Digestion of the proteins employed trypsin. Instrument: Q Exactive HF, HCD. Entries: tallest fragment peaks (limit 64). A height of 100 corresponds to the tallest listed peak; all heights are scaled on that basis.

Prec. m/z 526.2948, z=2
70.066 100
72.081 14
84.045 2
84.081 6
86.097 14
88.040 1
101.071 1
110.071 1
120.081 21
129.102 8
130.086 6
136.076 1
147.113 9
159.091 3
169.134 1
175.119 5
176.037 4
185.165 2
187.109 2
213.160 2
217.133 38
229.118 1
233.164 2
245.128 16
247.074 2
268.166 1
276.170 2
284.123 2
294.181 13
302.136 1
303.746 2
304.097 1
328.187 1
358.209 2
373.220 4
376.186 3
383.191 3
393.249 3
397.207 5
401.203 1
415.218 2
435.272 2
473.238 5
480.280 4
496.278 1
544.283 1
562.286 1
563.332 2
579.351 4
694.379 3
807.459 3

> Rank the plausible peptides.
PFLDVSVFK
Conf.: 99%
Runners-up: nothing close

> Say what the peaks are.
y1	147.113
y2	294.181
y3	393.249
y4	480.280
y5	579.351
y6	694.379
y7	807.459
b2	245.128
b3	358.209
b4	473.238
y1-H2O	129.102
y1-NH3	130.086
y2-H2O	276.170
a2	217.133
int VS	187.109
int LD	229.118
int DVS-H2O	284.123
int DVS	302.136
int LDV	328.187
int FLD	376.186
int DVSV	401.203
int LDVS	415.218
P immonium	70.066
V immonium	72.081
K-NH3 immonium	84.081
L/I immonium	86.097
D immonium	88.040
F immonium	120.081

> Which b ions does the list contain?
b2, b3 and b4.

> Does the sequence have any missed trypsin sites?
None present.

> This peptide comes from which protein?
MFS family (AraJ) (FTRO_0070430, A0A3F3HCB3), residues 271 to 279.